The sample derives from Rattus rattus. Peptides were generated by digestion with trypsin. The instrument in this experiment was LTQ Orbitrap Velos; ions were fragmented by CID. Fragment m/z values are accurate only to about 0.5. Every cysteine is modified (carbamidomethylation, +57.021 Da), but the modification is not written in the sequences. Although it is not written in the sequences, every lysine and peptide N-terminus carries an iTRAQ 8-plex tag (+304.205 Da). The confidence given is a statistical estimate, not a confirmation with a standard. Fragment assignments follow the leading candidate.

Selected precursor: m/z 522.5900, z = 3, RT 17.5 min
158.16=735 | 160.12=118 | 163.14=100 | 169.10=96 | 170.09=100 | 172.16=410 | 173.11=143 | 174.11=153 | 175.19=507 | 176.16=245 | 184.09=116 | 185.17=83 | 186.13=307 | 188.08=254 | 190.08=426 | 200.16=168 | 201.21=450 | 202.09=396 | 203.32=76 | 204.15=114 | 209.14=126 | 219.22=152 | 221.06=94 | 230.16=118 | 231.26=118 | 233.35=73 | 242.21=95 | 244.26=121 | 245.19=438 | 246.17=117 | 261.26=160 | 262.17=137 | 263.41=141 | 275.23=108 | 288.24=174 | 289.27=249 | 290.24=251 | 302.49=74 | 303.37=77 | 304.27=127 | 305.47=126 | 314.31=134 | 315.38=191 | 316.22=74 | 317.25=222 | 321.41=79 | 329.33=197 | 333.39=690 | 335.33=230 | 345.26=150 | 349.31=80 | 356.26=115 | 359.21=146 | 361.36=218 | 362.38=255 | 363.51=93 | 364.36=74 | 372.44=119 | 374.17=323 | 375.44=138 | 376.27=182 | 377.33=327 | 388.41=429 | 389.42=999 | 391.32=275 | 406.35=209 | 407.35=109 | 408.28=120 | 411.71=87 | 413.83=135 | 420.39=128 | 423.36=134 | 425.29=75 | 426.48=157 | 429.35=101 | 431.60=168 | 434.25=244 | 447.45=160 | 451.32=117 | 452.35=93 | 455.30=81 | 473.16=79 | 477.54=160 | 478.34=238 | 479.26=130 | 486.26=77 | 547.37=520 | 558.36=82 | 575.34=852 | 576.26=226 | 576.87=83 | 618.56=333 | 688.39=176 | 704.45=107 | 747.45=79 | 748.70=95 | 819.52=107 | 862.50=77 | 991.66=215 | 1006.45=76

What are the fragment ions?
y1 +R 175.19
y2 +D 290.24
y3 +T 391.32
y4 +S 478.34
y5 +P 575.34
y5^2 288.24
y6 +E 704.45
y7 +D 819.52
b1 +E 434.25
b2 +L 547.37
b3 +A 618.56
b4 +E 747.45
b5 +D 862.50
b6 +E 991.66
y1-17 158.16
a1 406.35
y5 13C 576.26

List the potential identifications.
ELAEDEPSTDR
Chance of being right: 99%

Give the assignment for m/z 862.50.
m/z 862.50 is labelled b5, which refers to the first 5 residues (ELAED), charge 1+.

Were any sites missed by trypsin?
It has none.

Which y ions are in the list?
y1, y2, y3, y4, y5, y6 and y7.

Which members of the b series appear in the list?
b1, b2, b3, b4, b5 and b6.